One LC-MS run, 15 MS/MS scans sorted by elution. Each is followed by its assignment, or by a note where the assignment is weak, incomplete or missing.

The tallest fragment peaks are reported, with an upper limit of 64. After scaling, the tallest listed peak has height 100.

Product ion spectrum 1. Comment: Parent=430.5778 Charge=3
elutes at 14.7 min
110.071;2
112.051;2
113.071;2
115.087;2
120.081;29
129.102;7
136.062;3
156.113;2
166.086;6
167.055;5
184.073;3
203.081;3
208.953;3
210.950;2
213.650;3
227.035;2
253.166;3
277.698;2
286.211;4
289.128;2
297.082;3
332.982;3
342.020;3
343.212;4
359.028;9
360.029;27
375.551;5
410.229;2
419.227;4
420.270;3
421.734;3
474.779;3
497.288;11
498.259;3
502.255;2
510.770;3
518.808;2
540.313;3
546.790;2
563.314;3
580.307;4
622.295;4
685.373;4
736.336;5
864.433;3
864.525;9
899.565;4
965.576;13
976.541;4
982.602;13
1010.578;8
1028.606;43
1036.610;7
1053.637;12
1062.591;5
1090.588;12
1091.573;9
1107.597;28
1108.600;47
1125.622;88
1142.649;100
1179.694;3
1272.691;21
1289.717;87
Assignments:
| m/z | ion |
|---|---|
| 166.086 | y1 +F |
| 622.295 | y5 |
| 736.336 | y6 +N |
| 864.433 | y7 +K |
| 510.770 | y8++ +R |
| 213.650 | b3++ +LRR |
| 277.698 | b4++ +K |
| 502.255 | y8-NH3++ |
| 580.307 | y9-NH3++ |
| 253.166 | b2-NH3 |
| 864.525 | b7-NH3 |
| 497.288 | b8-NH3++ |
| 1289.717 | p |
| 120.081 | immonium F |
Match: LRRKNGRENF
Confidence in the match: 98%
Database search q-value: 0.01
Source protein: Tenascin (TNC, P24821)
Species: Homo sapiens
Neutral mass: 1288.712 Da

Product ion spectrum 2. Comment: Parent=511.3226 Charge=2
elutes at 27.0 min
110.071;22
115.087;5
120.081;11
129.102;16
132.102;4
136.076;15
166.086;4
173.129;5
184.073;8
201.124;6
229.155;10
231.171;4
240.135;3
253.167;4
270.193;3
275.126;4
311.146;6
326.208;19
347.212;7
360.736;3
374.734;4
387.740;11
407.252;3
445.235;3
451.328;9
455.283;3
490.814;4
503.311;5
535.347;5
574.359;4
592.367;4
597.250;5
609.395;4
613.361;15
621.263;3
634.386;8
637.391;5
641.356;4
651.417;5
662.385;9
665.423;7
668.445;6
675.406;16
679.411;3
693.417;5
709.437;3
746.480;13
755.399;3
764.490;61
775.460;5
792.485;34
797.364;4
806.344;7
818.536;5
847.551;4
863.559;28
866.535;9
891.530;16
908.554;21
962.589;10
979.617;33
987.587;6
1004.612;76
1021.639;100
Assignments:
| m/z | ion |
|---|---|
| 132.102 | y1 +L |
| 229.155 | y2 +P |
| 326.208 | y3 +P |
| 709.437 | y7 |
| 679.411 | b6-NH3 |
| 1021.639 | p |
Match: RRARGVPPL
Confidence in the match: 50%
Competing matches: something unlisted, probability 50%
Neutral mass: 1020.631 Da

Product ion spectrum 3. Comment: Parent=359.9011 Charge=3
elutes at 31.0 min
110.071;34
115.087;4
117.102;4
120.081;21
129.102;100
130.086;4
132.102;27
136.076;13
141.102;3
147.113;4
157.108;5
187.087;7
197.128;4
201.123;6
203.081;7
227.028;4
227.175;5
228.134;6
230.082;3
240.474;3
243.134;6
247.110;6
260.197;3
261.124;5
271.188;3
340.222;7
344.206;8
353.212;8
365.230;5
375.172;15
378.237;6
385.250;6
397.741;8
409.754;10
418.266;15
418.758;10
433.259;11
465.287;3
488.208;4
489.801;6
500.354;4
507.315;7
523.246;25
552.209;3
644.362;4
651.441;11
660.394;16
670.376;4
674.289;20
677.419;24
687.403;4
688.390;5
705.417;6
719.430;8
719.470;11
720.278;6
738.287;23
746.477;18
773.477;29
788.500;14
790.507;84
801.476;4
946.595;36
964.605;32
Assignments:
| m/z | ion |
|---|---|
| 132.102 | y1 +I |
| 260.197 | y2 +K |
| 157.108 | b2++ +RR |
| 705.417 | b5 +KYT |
| 353.212 | b5++ |
| 409.754 | b6++ +L |
| 946.595 | b7 +K |
| 687.403 | b5-H2O |
| 688.390 | b5-NH3 |
| 344.206 | b5-H2O++ |
| 801.476 | b6-NH3 |
| 465.287 | b7-NH3++ |
| 677.419 | a5 |
| 136.076 | immonium Y |
Match: RRKYTLKI
Confidence in the match: 80%
Competing matches: LQRGHLLLK, probability 5%; something unlisted, probability 15%
More than one peptide fits the precursor and some of the fragments.
Neutral mass: 1076.681 Da

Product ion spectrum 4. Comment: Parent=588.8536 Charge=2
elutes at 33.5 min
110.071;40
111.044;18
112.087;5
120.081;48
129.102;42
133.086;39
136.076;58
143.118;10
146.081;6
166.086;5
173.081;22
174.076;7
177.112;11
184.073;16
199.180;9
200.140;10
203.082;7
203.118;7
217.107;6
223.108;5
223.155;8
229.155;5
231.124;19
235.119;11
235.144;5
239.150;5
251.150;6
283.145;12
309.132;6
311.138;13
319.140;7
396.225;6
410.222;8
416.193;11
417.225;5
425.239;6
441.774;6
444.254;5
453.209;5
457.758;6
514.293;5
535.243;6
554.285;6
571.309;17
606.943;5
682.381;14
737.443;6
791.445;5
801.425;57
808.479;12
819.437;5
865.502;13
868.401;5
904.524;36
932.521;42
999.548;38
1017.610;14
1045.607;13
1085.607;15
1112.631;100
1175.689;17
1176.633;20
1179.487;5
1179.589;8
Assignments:
| m/z | ion |
|---|---|
| 417.225 | b3 +YPR |
| 554.285 | b4 +H |
| 682.381 | b5 +K |
| 819.437 | b6 +H |
| 410.222 | b6++ |
| 932.521 | b7 +L |
| 1045.607 | b8 +L |
| 801.425 | b6-H2O |
| 457.758 | b7-H2O++ |
| 791.445 | a6 |
| 904.524 | a7 |
| 1017.610 | a8 |
| 110.071 | immonium H |
| 112.087 | immonium R-NH3 |
| 136.076 | immonium Y |
Match: YPRHKHLLI
Confidence in the match: 80%
Competing matches: something unlisted, probability 20%
Neutral mass: 1175.693 Da

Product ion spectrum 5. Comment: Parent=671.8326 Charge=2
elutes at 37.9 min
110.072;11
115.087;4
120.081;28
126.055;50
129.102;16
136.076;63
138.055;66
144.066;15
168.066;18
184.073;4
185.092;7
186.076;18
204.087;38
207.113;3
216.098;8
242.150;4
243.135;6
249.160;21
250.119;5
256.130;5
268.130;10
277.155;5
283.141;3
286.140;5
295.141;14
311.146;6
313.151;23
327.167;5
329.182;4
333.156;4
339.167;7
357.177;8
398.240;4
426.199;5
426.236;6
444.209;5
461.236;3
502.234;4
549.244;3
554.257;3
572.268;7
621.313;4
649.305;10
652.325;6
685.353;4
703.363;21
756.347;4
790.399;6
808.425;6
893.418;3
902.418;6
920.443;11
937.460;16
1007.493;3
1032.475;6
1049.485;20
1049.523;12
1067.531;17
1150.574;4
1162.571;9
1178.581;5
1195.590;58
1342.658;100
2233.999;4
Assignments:
| m/z | ion |
|---|---|
| 652.325 | y5 |
| 808.425 | y6 +R |
| 937.460 | y7 +E |
| 277.155 | b2 +YL |
| 893.418 | b7 |
| 1049.523 | b8 +R |
| 920.443 | y7-NH3 |
| 1049.485 | y8-NH3 |
| 1162.571 | y9-NH3 |
| 249.160 | a2 |
| 1342.658 | p |
| 120.081 | immonium F |
| 136.076 | immonium Y |
Match: YLEERAMRQF
Confidence in the match: 99%
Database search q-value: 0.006
Source protein: Angiomotin-like protein 2 (AMOTL2, Q9Y2J4)
Species: Homo sapiens
Neutral mass: 1341.651 Da

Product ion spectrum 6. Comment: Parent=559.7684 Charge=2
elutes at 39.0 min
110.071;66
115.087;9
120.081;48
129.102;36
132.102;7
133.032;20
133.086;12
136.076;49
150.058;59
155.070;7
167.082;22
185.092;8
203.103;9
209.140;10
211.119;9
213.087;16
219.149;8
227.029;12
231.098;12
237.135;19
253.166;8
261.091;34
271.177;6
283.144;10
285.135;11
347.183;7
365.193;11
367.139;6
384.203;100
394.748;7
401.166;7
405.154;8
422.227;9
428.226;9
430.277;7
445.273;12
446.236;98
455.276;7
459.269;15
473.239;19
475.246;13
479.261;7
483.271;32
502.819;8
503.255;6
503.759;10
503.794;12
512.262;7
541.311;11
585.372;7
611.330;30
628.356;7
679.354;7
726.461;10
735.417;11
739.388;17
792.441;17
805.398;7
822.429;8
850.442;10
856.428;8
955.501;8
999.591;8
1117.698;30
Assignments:
| m/z | ion |
|---|---|
| 150.058 | y1 +M |
| 384.203 | b3 +VFH |
| 483.271 | b4 +V |
| 611.330 | b5 +Q |
| 739.388 | b6 +Q |
| 261.091 | y2-H2O |
| 822.429 | b7-H2O |
| 219.149 | a2 |
| 455.276 | a4 |
| 365.193 | int. HVQ |
| 512.262 | int. FHVQ |
| 110.071 | immonium H |
| 120.081 | immonium F |
Match: VFHVQQTEM
Confidence in the match: 90%
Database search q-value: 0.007
Source protein: Signal-regulatory protein delta (SIRPD, Q9H106)
Species: Homo sapiens
Neutral mass: 1117.522 Da

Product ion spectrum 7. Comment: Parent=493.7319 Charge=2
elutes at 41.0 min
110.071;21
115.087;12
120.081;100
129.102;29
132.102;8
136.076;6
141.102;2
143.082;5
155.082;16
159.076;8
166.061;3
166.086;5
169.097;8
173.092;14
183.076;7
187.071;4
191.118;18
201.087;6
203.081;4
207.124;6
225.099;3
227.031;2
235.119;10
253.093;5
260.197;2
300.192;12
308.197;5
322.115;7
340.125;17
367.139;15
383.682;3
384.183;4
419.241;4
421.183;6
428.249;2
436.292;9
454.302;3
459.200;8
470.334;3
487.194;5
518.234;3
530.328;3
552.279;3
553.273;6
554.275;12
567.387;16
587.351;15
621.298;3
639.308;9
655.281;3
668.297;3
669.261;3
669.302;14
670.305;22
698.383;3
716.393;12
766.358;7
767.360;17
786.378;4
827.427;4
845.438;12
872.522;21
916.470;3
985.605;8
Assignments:
| m/z | ion |
|---|---|
| 132.102 | y1 +I |
| 300.192 | y3 +PA |
| 552.279 | y5 +DH |
| 639.308 | y6 +S |
| 786.378 | y7 +F |
| 201.087 | b2 +EA |
| 419.241 | y4-H2O |
| 621.298 | y6-H2O |
| 183.076 | b2-H2O |
| 669.261 | b6-H2O |
| 173.092 | a2 |
| 322.115 | int. SDH-H2O |
| 340.125 | int. SDH |
| 487.194 | int. FSDH |
| 110.071 | immonium H |
| 120.081 | immonium F |
Match: EAFSDHPAI
Confidence in the match: 95%
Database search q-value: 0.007
Source protein: CLOCK-interacting pacemaker (CIPC, Q9C0C6)
Species: Homo sapiens
Neutral mass: 985.449 Da
Looks chimeric with: DAPHPPLKI [z=2] - b2 187.071, y2 260.197, b4 421.183, y4 470.334, b5 518.234, y5 567.387

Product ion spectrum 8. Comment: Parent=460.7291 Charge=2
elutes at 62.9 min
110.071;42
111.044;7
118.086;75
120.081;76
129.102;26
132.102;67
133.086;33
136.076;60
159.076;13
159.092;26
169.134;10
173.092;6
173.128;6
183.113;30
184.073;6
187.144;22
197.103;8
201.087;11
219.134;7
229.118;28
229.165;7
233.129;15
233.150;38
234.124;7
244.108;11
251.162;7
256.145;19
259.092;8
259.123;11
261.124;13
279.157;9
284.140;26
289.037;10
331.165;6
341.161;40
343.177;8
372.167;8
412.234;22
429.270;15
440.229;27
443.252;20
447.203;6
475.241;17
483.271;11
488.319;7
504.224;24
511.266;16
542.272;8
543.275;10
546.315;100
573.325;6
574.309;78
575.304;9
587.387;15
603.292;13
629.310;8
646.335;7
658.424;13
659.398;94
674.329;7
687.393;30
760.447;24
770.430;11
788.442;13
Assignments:
| m/z | ion |
|---|---|
| 118.086 | y1 +V |
| 261.124 | b2 +YP |
| 447.203 | b3 +W |
| 504.224 | b4 +G |
| 603.292 | b5 +V |
| 674.329 | b6 +A |
| 229.118 | y2-H2O |
| 233.129 | a2 |
| 646.335 | a6 |
| 136.076 | immonium Y |
| 159.092 | immonium W |
Match: YPWGVAEV
Confidence in the match: 90%
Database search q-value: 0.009
Source protein: Septin-7 (SEPTIN7, Q16181)
Species: Homo sapiens
Neutral mass: 919.444 Da

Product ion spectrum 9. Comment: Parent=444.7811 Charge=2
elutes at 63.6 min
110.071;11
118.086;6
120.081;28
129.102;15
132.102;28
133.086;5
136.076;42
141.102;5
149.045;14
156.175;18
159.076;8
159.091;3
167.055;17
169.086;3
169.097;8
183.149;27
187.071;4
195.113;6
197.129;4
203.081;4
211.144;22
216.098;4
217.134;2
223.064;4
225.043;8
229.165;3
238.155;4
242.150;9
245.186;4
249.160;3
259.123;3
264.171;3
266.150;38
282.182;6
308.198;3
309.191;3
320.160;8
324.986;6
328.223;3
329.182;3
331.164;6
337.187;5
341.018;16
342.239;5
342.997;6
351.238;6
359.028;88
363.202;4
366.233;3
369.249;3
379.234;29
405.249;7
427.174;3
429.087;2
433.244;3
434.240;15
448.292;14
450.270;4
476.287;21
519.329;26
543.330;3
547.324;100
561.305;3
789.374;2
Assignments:
| m/z | ion |
|---|---|
| 132.102 | y1 +L |
| 245.186 | y2 +L |
| 342.239 | y3 +P |
| 169.097 | b2 +PA |
| 266.150 | b3 +P |
| 363.202 | b4 +P |
| 476.287 | b5 +L |
| 547.324 | b6 +A |
| 141.102 | a2 |
| 238.155 | a3 |
| 448.292 | a5 |
| 519.329 | a6 |
| 282.182 | int. PLA |
| 308.198 | int. PPL |
| 379.234 | int. APPL |
Match: PAPPLAPLL
Confidence in the match: 90%
Neutral mass: 887.548 Da

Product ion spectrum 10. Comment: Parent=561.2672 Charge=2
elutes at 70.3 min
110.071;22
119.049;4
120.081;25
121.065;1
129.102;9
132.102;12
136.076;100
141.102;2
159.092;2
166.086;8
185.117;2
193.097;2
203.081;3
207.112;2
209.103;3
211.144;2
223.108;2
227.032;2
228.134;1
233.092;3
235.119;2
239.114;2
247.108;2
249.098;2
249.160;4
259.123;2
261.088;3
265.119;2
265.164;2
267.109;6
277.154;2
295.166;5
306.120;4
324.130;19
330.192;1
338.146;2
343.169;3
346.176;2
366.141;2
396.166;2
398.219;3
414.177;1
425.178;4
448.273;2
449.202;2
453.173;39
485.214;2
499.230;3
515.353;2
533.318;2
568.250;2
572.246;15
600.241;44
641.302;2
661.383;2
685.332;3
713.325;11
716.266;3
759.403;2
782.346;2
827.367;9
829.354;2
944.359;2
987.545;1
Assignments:
| m/z | ion |
|---|---|
| 132.102 | y1 +L |
| 295.166 | y2 +Y |
| 324.130 | b3 +DAH |
| 453.173 | b4 +E |
| 600.241 | b5 +F |
| 713.325 | b6 +L |
| 827.367 | b7 +N |
| 277.154 | y2-H2O |
| 306.120 | b3-H2O |
| 425.178 | a4 |
| 572.246 | a5 |
| 685.332 | a6 |
| 209.103 | int. AH |
| 228.134 | int. LN |
| 239.114 | int. HE-CO |
| 249.098 | int. HE-H2O |
| 267.109 | int. HE |
| 338.146 | int. AHE |
| 396.166 | int. HEF-H2O |
| 414.177 | int. HEF |
| 485.214 | int. AHEF |
| 110.071 | immonium H |
| 120.081 | immonium F |
| 136.076 | immonium Y |
Match: DAHEFLNYL
Confidence in the match: 95%
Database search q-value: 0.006
Neutral mass: 1120.520 Da

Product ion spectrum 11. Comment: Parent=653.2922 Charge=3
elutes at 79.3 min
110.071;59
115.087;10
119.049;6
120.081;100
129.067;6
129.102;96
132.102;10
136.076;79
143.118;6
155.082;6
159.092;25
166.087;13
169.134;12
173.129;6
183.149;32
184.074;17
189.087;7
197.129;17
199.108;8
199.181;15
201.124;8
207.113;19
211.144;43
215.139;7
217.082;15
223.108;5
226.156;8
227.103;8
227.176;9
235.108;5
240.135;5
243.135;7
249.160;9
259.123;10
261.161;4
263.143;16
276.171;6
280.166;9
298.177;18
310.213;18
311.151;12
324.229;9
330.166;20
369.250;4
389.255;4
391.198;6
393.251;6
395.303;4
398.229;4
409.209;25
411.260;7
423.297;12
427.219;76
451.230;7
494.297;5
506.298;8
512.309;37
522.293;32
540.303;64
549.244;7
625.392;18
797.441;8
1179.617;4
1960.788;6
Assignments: no ion series assigned
Match: unknown
Neutral mass: 1956.855 Da

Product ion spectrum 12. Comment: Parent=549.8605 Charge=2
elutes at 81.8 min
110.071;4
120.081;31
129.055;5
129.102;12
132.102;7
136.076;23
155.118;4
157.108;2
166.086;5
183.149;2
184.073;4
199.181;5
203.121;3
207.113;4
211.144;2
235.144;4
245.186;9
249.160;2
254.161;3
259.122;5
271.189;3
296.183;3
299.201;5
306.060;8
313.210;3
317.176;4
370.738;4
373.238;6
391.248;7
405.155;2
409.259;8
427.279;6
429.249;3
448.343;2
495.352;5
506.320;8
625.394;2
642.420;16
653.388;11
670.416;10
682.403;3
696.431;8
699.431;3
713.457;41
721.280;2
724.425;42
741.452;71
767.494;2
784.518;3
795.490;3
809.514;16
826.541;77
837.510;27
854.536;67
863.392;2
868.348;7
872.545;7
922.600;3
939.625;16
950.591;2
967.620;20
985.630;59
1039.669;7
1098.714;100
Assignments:
| m/z | ion |
|---|---|
| 132.102 | y1 +L |
| 245.186 | y2 +L |
| 313.210 | b2 +RR |
| 670.416 | b5 +PLF |
| 741.452 | b6 +A |
| 854.536 | b7 +L |
| 967.620 | b8 +L |
| 296.183 | b2-NH3 |
| 506.320 | b4-NH3 |
| 653.388 | b5-NH3 |
| 724.425 | b6-NH3 |
| 837.510 | b7-NH3 |
| 950.591 | b8-NH3 |
| 642.420 | a5 |
| 713.457 | a6 |
| 826.541 | a7 |
| 939.625 | a8 |
| 1098.714 | p |
| 429.249 | int. PLFA |
| 120.081 | immonium F |
Match: RRPLFALLL
Confidence in the match: 95%
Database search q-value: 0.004
Source protein: Tumor necrosis factor receptor superfamily member 11A (TNFRSF11A, Q9Y6Q6)
Species: Homo sapiens
Neutral mass: 1097.706 Da

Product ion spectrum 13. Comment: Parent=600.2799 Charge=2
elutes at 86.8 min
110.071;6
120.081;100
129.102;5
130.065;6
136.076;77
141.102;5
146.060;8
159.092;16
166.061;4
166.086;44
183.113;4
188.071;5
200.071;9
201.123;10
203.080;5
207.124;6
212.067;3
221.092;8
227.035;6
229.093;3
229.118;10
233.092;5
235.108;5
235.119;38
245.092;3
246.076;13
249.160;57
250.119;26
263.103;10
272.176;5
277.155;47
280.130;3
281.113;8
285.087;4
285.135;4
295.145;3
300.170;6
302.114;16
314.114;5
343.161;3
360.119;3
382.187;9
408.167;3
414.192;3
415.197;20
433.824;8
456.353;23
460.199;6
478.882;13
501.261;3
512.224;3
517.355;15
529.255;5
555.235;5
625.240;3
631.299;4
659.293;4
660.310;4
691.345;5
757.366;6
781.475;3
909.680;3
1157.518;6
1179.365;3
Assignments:
| m/z | ion |
|---|---|
| 166.086 | y1 +F |
| 281.113 | y2 +D |
| 512.224 | b4 |
| 659.293 | b5 +F |
| 263.103 | y2-H2O |
| 250.119 | a2 |
| 631.299 | a5 |
| 382.187 | int. PHF |
| 529.255 | int. PHFF |
| 757.366 | int. PHFFLD |
| 110.071 | immonium H |
| 120.081 | immonium F |
| 136.076 | immonium Y |
Match: NYPHFFLDF
Confidence in the match: 35%
Competing matches: something unlisted, probability 65%
Neutral mass: 1198.545 Da

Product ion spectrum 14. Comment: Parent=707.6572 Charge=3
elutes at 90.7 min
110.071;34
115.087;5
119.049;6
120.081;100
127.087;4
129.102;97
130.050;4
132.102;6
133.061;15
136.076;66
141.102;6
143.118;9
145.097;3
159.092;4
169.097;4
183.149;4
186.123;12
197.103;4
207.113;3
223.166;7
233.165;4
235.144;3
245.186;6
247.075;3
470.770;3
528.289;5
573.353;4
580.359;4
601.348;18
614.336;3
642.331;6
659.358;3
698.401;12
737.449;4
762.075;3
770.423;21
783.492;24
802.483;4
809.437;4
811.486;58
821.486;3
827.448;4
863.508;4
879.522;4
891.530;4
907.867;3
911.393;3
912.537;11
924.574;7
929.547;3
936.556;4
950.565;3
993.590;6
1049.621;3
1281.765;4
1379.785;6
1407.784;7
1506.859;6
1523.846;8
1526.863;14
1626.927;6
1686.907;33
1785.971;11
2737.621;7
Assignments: no ion series assigned
Match: no reliable match
Neutral mass: 2119.950 Da

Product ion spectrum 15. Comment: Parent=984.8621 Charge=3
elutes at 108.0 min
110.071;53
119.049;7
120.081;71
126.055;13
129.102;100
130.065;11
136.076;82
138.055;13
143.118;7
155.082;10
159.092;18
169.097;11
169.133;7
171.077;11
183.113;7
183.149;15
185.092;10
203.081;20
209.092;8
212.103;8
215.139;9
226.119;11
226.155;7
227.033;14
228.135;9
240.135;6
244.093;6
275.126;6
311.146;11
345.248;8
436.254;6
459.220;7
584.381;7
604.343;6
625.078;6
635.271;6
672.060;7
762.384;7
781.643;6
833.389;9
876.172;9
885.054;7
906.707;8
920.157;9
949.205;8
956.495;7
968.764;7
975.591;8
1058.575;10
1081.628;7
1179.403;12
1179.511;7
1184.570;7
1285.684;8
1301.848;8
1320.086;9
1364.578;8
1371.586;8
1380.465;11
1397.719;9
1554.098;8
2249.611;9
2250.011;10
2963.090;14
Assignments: no ion series assigned
Match: unassigned
Neutral mass: 2951.564 Da

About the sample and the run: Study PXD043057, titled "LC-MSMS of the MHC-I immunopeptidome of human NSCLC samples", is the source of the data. Sample organism: Homo sapiens. Sample details: material: lung tumor tissue; clinical group: non-small cell lung carcinoma; extract: MHC class I immunoprecipitation (W6/32), eluted peptides. The peptides were not produced by a protease digestion step. The experiment used orbitrap as its mass spectrometer.